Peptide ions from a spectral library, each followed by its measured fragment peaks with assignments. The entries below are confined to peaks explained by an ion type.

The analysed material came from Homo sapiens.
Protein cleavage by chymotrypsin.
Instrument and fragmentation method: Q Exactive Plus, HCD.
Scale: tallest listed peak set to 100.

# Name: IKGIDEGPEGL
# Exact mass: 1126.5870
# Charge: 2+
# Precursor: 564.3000
m/e|int|ion
102.055|9.93|imm E
127.086|5.99|internal-GP-CO
132.102|73.05|y1
155.081|11.90|internal-GP
171.113|12.41|y2-H2O
187.071|5.77|internal-EG
189.123|100.00|y2
199.107|5.15|internal-PE-CO
227.102|22.13|internal-PE
242.186|16.32|b2
245.076|4.21|internal-DE
284.123|32.08|internal-EGP
299.207|12.04|b3
300.154|7.90|y3-H2O
341.144|7.32|internal-GPEG
384.294|10.67|a4
397.208|10.74|y4-H2O
405.721|4.60|b8²⁺
412.291|8.86|b4
414.233|6.88|internal-KGID
415.220|23.71|y4
454.227|5.84|y5-H2O
472.243|25.44|y5
498.751|5.98|b10²⁺
527.318|16.00|b5
656.359|16.59|b6
695.371|6.76|b7-H2O
698.297|7.42|y7-H2O
713.382|41.50|b7
716.303|5.79|y7
810.431|5.12|b8
886.413|4.53|y9
921.466|10.33|b9-H2O
939.474|53.66|b9
978.478|5.77|b10-H2O
996.494|32.57|b10
1014.505|16.55|y10
$$$$
Probability: 0.99

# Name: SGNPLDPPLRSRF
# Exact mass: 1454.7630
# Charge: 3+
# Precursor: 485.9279
m/e|int|ion
117.066|2.64|a2
120.081|14.00|imm F
145.060|6.16|b2
166.086|3.86|y1
172.071|1.44|internal-GN
183.149|4.20|internal-PL-CO
211.144|1.50|internal-PL
259.103|2.98|b3
322.186|2.24|y2
326.170|5.00|internal-PLD
388.233|1.06|y6²⁺
399.895|7.15|y10³⁺
428.245|3.52|y7-NH3²⁺
436.758|100.00|y7²⁺
494.270|3.62|y8²⁺
550.812|3.89|y9²⁺
599.340|21.47|y10²⁺
656.359|1.18|y11²⁺
758.427|1.33|y6-NH3
855.488|2.06|y7-NH3
$$$$
Probability: 0.99

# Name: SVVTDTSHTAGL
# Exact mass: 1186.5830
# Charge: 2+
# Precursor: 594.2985
m/e|int|ion
110.071|5.95|imm H
114.092|3.53|y1-H2O
132.102|8.62|y1
159.113|100.00|a2
173.128|12.44|internal-VT-CO
183.113|3.43|internal-VT-H2O
187.107|75.98|b2
189.123|8.56|y2
201.123|12.88|internal-VT
217.082|2.79|internal-TD
242.150|2.93|y3-H2O
286.176|10.50|b3
480.256|3.30|y5-H2O
492.243|2.82|y10-H2O²⁺
498.270|8.59|y5
585.300|5.75|y6
668.335|2.91|y7-H2O
686.346|9.39|y7
783.361|4.77|y8-H2O
801.372|15.33|y8
884.409|10.07|y9-H2O
902.420|31.42|y9
983.480|5.88|y10-H2O
1001.490|21.68|y10
$$$$
Probability: 0.99

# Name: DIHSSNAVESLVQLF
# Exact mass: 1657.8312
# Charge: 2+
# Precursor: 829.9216
m/e|int|ion
101.071|29.05|imm Q
102.055|8.62|imm E
110.071|10.63|imm H
120.081|34.06|imm F
166.086|86.57|y1
201.123|20.09|a2
213.160|8.27|internal-LV
214.155|30.81|internal-QL-CO
228.134|71.24|internal-VQ
229.118|9.07|b2
242.149|35.03|internal-QL
279.170|65.33|y2
300.190|8.06|internal-SLV
341.218|21.34|internal-LVQ
363.165|7.70|b7²⁺
366.177|20.89|b3
389.217|52.05|y3-H2O
390.206|9.23|y3-NH3
407.229|19.18|y3
412.697|25.76|b8²⁺
453.208|13.89|b4
477.219|35.28|b9²⁺
511.730|97.36|b10-H2O²⁺
520.735|56.54|b10²⁺
522.231|6.98|b5-H2O
540.241|7.88|b5
568.271|61.04|b11-H2O²⁺
577.276|20.02|b11²⁺
626.810|10.24|b12²⁺
654.282|13.43|b6
725.319|78.17|b7
747.378|9.58|b14²⁺
796.393|8.64|a8
824.387|75.73|b8
925.435|7.80|a9
953.430|64.26|b9
1022.452|100.00|b10-H2O
1040.462|82.03|b10
1125.550|10.94|a11
1135.536|79.88|b11-H2O
1153.547|61.28|b11
1234.601|7.18|b12-H2O
1252.615|68.55|b12
1380.675|28.56|b13
$$$$
Probability: 0.99